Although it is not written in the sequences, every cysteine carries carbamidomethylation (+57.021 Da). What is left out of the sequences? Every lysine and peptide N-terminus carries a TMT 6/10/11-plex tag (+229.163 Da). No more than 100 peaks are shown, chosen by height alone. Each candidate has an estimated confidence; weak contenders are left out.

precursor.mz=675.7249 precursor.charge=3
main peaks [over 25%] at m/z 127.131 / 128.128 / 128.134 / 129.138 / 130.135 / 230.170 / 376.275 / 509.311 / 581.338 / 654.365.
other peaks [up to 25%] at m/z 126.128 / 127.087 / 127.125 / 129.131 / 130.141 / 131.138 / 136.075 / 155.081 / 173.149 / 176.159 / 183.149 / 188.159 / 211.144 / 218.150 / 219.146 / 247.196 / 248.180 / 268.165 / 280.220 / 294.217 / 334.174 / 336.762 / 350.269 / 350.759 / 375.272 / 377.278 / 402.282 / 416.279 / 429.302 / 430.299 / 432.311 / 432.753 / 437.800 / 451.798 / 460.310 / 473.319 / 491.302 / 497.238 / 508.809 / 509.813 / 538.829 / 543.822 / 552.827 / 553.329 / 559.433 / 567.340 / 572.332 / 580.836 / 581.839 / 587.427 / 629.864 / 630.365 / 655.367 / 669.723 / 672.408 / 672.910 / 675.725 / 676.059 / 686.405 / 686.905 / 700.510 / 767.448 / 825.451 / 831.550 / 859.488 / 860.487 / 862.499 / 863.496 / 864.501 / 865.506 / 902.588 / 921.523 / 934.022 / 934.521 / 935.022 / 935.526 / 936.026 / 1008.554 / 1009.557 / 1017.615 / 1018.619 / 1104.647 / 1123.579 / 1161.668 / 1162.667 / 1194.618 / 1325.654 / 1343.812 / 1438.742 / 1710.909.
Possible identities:
1. KIMADSGPIYDK: almost certain
Formula: C83[13C]12H156N17[15N]3O25S | Calculated monoisotopic mass: 2024.1585 Da | Backbone bonds with an ion: 11 of 11 | Source protein: Thrombospondin-1 (Thbs1, P35441) | Residues: 1130-1141 | Taxon: Mus musculus | Observed mass: 2024.153 Da
Ion assignments: 376.275 [y1 +K] | 491.302 [y2 +D] | 654.365 [y3 +Y] | 767.448 [y4 +I] | 864.501 [y5 +P] | 432.753 [y5^2+] | 921.523 [y6 +G] | 1008.554 [y7 +S] | 1123.579 [y8 +D] | 1194.618 [y9 +A] | 1325.654 [y10 +M] | 1438.742 [y11 +I] | 587.427 [b1 +K] | 294.217 [b1^2+] | 700.510 [b2 +I] | 350.759 [b2^2+] | 831.550 [b3 +M] | 416.279 [b3^2+] | 902.588 [b4 +A] | 451.798 [b4^2+] | 1017.615 [b5 +D] | 509.311 [b5^2+] | 1104.647 [b6 +S] | 552.827 [b6^2+] | 1161.668 [b7 +G] | 581.338 [b7^2+] | 629.864 [b8^2+ +P] | 686.405 [b9^2+ +I] | 825.451 [b11^2+ +YD] | 543.822 [b6-H2O^2+] | 572.332 [b7-H2O^2+] | 559.433 [a1] | 669.723 [p-H2O^3+] | 675.725 [p^3+] | 127.087 [int. GP-CO] | 155.081 [int. GP] | 183.149 [int. PI-CO] | 211.144 [int. PI] | 268.165 [int. GPI] | 136.075 [Imm-Y] | 230.170 [tag ion] | 126.128 [reporter] | 127.125 [reporter] | 127.131 [reporter] | 128.128 [reporter] | 128.134 [reporter] | 129.131 [reporter] | 129.138 [reporter] | 130.135 [reporter] | 130.141 [reporter] | 131.138 [reporter] | 377.278 [y1 isotope] | 509.813 [b5^2+ isotope] | 553.329 [b6^2+ isotope] | 581.839 [b7^2+ isotope] | 630.365 [b8^2+ isotope] | 655.367 [y3 isotope] | 676.059 [p^3+ isotope] | 686.905 [b9^2+ isotope] | 865.506 [y5 isotope] | 1009.557 [y7 isotope] | 1018.619 [b5 isotope] | 1162.667 [b7 isotope]

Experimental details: organism=Mus musculus. Conditions of this sample: material: primary lung fibroblasts; tmt channels: control, hypoosmotic, hyperosmotic, low temperature, high temperature (duplicates) mixed in one run. Protease used: trypsin. Instrument = Q Exactive; fragmentation = HCD.